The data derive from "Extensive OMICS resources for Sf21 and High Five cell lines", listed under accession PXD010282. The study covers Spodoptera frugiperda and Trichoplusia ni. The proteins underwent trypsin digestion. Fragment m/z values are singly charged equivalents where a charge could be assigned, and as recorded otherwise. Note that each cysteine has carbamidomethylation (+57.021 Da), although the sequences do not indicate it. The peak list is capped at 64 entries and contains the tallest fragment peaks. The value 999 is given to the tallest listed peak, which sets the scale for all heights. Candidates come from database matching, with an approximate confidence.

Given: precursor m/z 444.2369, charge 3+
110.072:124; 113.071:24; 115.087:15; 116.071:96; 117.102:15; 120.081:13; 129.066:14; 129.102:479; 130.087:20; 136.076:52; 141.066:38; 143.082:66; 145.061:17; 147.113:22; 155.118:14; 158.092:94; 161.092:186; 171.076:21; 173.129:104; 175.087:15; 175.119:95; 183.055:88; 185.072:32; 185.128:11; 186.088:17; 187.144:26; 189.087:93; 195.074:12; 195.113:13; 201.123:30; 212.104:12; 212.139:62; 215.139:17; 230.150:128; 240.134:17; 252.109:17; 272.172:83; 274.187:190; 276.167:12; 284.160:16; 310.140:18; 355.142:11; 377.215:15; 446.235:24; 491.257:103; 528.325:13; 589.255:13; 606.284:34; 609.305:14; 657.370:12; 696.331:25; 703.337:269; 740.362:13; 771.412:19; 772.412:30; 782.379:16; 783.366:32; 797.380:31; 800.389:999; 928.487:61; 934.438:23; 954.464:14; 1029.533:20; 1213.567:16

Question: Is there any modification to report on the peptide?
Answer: No.

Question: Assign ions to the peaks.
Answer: y1 +R at 175.119; y2 +T at 276.167; y3 +T at 377.215; y4 +N at 491.257; y5 +D at 606.284; y6 +P at 703.337; y7 +P at 800.389; y8 +K at 928.487; y9 +T at 1029.533; b2 +TS at 189.087; y1-NH3 at 158.092; y5-NH3 at 589.255; y7-H2O at 782.379; y7-NH3 at 783.366; b2-H2O at 171.076; b3-H2O at 284.160; a2 at 161.092; int. SI-CO at 173.129; int. IT-CO at 187.144; int. PP at 195.113; int. SI at 201.123; int. TK-H2O at 212.139; int. IT at 215.139; int. TK at 230.150; int. PPD at 310.140

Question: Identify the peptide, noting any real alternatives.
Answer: TSITKPPDNTTR, confident

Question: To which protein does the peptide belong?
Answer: SFRICE_003615 (SFRICE_003615, A0A2H1W768, Spodoptera frugiperda), residues 57 to 68.

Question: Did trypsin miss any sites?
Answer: No.

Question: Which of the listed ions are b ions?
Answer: b2.

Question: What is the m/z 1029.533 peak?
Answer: m/z 1029.533 is labelled y9, which refers to the last 9 residues (TKPPDNTTR), charge 1+.